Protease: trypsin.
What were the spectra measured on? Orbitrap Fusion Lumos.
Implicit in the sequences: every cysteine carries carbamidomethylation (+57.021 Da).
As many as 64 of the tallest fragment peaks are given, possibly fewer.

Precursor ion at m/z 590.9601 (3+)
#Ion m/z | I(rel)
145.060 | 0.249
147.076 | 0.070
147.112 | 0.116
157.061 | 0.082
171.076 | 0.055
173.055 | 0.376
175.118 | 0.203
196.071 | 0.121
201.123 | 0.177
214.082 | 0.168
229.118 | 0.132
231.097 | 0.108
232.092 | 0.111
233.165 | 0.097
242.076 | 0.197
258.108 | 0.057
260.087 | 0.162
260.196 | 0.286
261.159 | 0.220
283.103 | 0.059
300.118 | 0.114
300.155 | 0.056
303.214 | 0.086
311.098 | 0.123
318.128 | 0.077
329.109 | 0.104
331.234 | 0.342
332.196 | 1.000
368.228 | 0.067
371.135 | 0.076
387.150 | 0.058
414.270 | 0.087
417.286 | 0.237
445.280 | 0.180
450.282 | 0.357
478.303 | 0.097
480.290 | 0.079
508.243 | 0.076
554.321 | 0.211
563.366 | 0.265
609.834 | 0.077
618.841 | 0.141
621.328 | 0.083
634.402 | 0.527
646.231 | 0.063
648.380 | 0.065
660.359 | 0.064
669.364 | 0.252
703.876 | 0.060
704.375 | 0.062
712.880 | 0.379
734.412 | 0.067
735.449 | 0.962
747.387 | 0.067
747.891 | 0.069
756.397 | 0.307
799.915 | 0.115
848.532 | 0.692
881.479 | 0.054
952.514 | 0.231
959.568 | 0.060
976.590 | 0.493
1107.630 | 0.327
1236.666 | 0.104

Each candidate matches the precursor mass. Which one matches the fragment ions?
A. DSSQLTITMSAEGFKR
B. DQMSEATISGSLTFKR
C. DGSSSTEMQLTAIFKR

C, peptide DGSSSTEMQLTAIFKR.

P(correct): 99%
What each peak is: 145.060 = a(2), 173.055 = b(2), 175.118 = y(1), 231.097 = int(TE), 232.092 = a(3), 233.165 = int(IF-CO), 242.076 = b(3)-H2O, 260.087 = b(3), 261.159 = int(IF), 300.118 = int(STE-H2O), 303.214 = y(2), 318.128 = int(STE), 329.109 = b(4)-H2O, 332.196 = int(AIF), 368.228 = y(6)²⁺, 450.282 = y(3), 480.290 = y(8)-NH3²⁺, 554.321 = y(9)²⁺, 563.366 = y(4), 609.834 = y(10)-H2O²⁺, 618.841 = y(10)²⁺, 634.402 = y(5), 646.231 = b(7)-H2O, 660.359 = y(11)-H2O²⁺, 669.364 = y(11)²⁺, 703.876 = y(12)-H2O²⁺, 704.375 = y(12)-H2O²⁺+i, 712.880 = y(12)²⁺, 735.449 = y(6), 747.387 = y(13)-H2O²⁺, 747.891 = y(13)-NH3²⁺, 756.397 = y(13)²⁺, 799.915 = y(14)²⁺, 848.532 = y(7), 959.568 = y(8)-NH3, 976.590 = y(8), 1107.630 = y(9), 1236.666 = y(10)